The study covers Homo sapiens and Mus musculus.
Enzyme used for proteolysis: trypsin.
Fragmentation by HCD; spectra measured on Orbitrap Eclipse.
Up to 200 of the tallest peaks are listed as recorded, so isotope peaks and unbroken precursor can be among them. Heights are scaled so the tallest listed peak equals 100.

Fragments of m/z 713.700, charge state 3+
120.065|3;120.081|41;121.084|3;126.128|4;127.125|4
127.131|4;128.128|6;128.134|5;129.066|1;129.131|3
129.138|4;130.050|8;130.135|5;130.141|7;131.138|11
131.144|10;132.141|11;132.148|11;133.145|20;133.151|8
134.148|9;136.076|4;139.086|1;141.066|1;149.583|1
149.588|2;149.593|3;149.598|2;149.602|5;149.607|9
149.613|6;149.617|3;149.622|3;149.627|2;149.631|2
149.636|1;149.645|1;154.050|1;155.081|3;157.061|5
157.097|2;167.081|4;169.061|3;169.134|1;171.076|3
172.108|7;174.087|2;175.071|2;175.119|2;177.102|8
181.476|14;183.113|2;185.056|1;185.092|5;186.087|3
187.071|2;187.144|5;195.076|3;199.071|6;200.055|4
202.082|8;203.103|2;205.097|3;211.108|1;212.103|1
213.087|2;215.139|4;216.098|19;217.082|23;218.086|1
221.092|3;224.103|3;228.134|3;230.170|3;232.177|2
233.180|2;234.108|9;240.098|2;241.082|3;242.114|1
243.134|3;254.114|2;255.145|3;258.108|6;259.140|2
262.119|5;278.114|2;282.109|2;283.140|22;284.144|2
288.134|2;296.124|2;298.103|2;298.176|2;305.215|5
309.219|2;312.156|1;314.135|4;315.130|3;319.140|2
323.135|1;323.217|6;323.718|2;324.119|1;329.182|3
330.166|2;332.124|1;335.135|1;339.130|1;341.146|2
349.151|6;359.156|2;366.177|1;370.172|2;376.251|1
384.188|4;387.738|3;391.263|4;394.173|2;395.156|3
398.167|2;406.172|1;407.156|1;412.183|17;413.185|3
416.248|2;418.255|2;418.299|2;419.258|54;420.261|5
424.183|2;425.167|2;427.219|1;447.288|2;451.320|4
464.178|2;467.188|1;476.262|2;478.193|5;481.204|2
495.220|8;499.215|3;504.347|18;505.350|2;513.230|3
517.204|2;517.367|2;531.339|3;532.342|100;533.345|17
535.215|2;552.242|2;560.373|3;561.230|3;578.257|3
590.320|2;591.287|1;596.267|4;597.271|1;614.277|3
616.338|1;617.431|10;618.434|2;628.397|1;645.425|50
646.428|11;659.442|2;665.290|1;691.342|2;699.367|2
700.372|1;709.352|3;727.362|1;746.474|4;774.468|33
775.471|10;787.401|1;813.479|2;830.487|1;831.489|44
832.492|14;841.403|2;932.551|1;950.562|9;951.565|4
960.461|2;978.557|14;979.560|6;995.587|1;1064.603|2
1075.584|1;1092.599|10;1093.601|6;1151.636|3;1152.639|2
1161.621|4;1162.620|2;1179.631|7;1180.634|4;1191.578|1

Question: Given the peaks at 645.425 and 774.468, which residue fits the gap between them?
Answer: The gap comes to 129.043. The residue that fits is glutamate (E), residue mass 129.043.

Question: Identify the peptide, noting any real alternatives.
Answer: [TMTpro]-NLIEGFNSPGQETTLNT
Posterior probability: 99%
Other candidates: none

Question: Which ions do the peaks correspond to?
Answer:
  120.065 y(1)+
  234.108 y(2)+
  960.461 y(9)+
  419.258 b(1)+
  532.342 b(2)+
  645.425 b(3)+
  774.468 b(4)+
  831.489 b(5)+
  978.557 b(6)+
  1092.599 b(7)+
  1179.631 b(8)+
  216.098 y(2)-H2O+
  217.082 y(2)-NH3+
  329.182 y(3)-H2O+
  330.166 y(3)-NH3+
  628.397 b(3)-NH3+
  813.479 b(5)-H2O+
  1161.621 b(8)-H2O+
  391.263 a(1)+
  504.347 a(2)+
  617.431 a(3)+
  746.474 a(4)+
  950.562 a(6)+
  1064.603 a(7)+
  1151.636 a(8)+
  155.081 int. PG
  157.097 int. SP-CO
  167.081 int. SP-H2O
  169.061 int. EG-H2O
  174.087 int. NS-CO
  177.102 int. GF-CO
  185.092 int. SP
  186.087 int. GQ
  187.071 int. EG
  187.144 int. TL-CO
  202.082 int. NS
  203.103 int. TT
  205.097 int. GF
  215.139 int. TL
  224.103 int. SPG-H2O
  228.134 int. LN
  240.098 int. QE-H2O
  242.114 int. SPG
  243.134 int. IE
  258.108 int. QE
  262.119 int. FN
  283.140 int. PGQ
  315.130 int. GQE
  319.140 int. GFN
  341.146 int. QET-H2O
  349.151 int. FNS
  359.156 int. QET
  370.172 int. SPGQ
  406.172 int. GFNS
  412.183 int. PGQE
  513.230 int. PGQET
  614.277 int. PGQETT
  120.081 imm F
  305.215 tag ion
  126.128 reporter
  127.125 reporter
  127.131 reporter
  128.128 reporter
  128.134 reporter
  129.131 reporter
  129.138 reporter
  130.135 reporter
  130.141 reporter
  131.138 reporter
  131.144 reporter
  132.141 reporter
  132.148 reporter
  133.145 reporter
  133.151 reporter
  134.148 reporter
  121.084 imm F M+1
  218.086 y(2)-NH3+ M+1
  284.144 int. PGQ M+1
  413.185 int. PGQE M+1
  420.261 b(1)+ M+1
  505.350 a(2)+ M+1
  533.345 b(2)+ M+1
  618.434 a(3)+ M+1
  646.428 b(3)+ M+1
  775.471 b(4)+ M+1
  832.492 b(5)+ M+1
  951.565 a(6)+ M+1
  979.560 b(6)+ M+1
  1093.601 b(7)+ M+1
  1152.639 a(8)+ M+1
  1162.620 b(8)-H2O+ M+1
  1180.634 b(8)+ M+1

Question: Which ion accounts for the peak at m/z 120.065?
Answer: For m/z 120.065, the assignment is y(1)+: the last residue (T), charge 1+.

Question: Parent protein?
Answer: MAP7 domain-containing protein 2 (Map7d2, A2AG50, Mus musculus), residues 763 to 779.

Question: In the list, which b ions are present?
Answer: b1, b2, b3, b4, b5, b6, b7 and b8.